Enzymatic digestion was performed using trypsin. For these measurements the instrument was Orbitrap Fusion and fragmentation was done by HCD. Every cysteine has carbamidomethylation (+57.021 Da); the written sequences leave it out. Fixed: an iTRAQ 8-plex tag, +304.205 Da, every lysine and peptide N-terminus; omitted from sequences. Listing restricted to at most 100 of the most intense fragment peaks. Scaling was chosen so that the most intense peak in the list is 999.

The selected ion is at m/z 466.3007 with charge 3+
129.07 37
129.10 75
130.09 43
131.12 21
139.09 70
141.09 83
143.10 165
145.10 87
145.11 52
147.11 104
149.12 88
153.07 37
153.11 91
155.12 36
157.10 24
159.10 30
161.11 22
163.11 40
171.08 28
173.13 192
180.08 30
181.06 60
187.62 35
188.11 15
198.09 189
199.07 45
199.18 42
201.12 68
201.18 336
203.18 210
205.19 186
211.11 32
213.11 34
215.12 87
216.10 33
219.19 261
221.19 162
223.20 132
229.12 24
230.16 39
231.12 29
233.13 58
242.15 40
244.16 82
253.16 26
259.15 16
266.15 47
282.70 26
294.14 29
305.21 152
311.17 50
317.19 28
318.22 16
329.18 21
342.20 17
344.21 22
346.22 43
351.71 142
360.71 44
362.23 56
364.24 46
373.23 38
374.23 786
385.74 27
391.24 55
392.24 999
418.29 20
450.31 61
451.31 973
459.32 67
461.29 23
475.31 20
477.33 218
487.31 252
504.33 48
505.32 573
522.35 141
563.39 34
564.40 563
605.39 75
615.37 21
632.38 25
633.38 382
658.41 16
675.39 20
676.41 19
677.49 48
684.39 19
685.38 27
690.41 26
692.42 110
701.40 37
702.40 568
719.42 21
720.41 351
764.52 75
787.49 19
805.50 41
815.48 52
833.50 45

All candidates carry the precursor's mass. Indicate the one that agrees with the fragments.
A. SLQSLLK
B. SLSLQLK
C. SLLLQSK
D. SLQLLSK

Option A. b and y ion matches: 10 for A, 6 for B, 3 for C and 5 for D.

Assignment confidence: 99%
Fragment matches:
451.31	y1
564.40	y2
282.70	y2^2+
677.49	y3
764.52	y4
392.24	b1
505.32	b2
633.38	b3
720.41	b4
833.50	b5
487.31	b2-H2O
615.37	b3-H2O
702.40	b4-H2O
815.48	b5-H2O
364.24	a1
477.33	a2
605.39	a3
692.42	a4
805.50	a5
173.13	internal SL-CO
198.09	internal QS-H2O
201.12	internal SL
216.10	internal QS
242.15	internal LQ
329.18	internal LQS
305.21	whole tag